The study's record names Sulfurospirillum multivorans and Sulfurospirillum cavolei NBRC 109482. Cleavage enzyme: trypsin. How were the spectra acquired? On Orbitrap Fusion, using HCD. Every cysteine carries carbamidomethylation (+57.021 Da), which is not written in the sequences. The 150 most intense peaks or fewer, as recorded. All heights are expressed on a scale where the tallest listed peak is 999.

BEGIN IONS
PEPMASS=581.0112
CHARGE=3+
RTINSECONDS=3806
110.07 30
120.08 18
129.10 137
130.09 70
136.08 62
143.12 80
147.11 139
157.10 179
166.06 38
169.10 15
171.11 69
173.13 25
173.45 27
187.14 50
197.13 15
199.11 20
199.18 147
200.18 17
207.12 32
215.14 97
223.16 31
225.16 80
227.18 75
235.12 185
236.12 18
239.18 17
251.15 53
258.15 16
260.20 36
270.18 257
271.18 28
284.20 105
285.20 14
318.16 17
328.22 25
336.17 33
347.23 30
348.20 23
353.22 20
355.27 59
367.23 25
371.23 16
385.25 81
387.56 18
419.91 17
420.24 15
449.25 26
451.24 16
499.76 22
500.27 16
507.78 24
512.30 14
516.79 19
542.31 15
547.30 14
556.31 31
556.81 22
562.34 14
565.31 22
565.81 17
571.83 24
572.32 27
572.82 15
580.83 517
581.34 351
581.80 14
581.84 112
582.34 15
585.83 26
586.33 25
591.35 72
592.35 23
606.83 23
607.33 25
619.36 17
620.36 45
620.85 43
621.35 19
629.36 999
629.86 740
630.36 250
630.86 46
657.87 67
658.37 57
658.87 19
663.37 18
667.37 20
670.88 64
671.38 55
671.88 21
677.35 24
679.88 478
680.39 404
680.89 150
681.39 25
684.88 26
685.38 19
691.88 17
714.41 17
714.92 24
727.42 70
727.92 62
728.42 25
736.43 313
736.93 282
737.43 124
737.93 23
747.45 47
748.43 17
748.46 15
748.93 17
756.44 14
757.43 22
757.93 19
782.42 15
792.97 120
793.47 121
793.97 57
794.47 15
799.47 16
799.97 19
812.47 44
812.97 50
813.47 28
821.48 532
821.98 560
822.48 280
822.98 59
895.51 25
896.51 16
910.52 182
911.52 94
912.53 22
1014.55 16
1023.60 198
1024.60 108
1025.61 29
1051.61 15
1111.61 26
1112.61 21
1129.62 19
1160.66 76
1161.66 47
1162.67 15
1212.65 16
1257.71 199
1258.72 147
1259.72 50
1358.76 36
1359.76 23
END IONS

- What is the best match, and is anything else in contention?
  VGLITPHLYRPFSIK, probability 99%

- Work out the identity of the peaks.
  147.11 y1
260.20 y2
347.23 y3
591.35 y5
747.45 y6
910.52 y7
1023.60 y8
512.30 y8^2
1160.66 y9
1257.71 y10
629.36 y10^2
1358.76 y11
679.88 y11^2
736.43 y12^2
792.97 y13^2
821.48 y14^2
157.10 b2
270.18 b3
130.09 y1-17
571.83 y9-18^2
572.32 y9-17^2
620.36 y10-18^2
670.88 y11-18^2
727.42 y12-18^2
812.47 y14-18^2
129.10 a2
143.12 internal GL-28
171.11 internal GL
187.14 internal IT-28
197.13 internal IT-18
199.11 internal TP
199.18 internal LI-28
207.12 internal PH-28
215.14 internal IT
223.16 internal HL-28
227.18 internal LI
235.12 internal PH
251.15 internal HL
284.20 internal GLI
318.16 internal TPH-18
328.22 internal LIT
336.17 internal TPH
348.20 internal PHL
385.25 internal GLIT
449.25 internal ITPH
667.37 internal PHLYR
110.07 immonium H
120.08 immonium F
136.08 immonium Y
200.18 internal LI-28 isotope
236.12 internal PH isotope
271.18 b3 isotope
285.20 internal GLI isotope
572.82 y9-17^2 isotope
592.35 y5 isotope
620.85 y10-18^2 isotope
621.35 y10-18^2 2nd isotope
629.86 y10^2 isotope
630.36 y10^2 2nd isotope
630.86 y10^2 3rd isotope
671.38 y11-18^2 isotope
671.88 y11-18^2 2nd isotope
680.39 y11^2 isotope
680.89 y11^2 2nd isotope
681.39 y11^2 3rd isotope
727.92 y12-18^2 isotope
728.42 y12-18^2 2nd isotope
736.93 y12^2 isotope
737.43 y12^2 2nd isotope
737.93 y12^2 3rd isotope
748.46 y6 isotope
793.47 y13^2 isotope
793.97 y13^2 2nd isotope
794.47 y13^2 3rd isotope
812.97 y14-18^2 isotope
813.47 y14-18^2 2nd isotope
821.98 y14^2 isotope
822.48 y14^2 2nd isotope
822.98 y14^2 3rd isotope
911.52 y7 isotope
912.53 y7 2nd isotope
1024.60 y8 isotope
1025.61 y8 2nd isotope
1161.66 y9 isotope
1162.67 y9 2nd isotope
1258.72 y10 isotope
1259.72 y10 2nd isotope
1359.76 y11 isotope

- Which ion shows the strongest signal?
  mz=629.36; ion=y10^2; description=the last 10 residues (PHLYRPFSIK), charge 2+

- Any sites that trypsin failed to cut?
  No missed sites.

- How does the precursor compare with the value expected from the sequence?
  +1.8 ppm, based on a calculated m/z of 581.0102.

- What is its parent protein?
  Pyruvate:ferredoxin (Flavodoxin) oxidoreductase (nifJ, A0A2D3W8V3, Sulfurospirillum cavolei), residues 297 to 311 (shared; other genes: 1).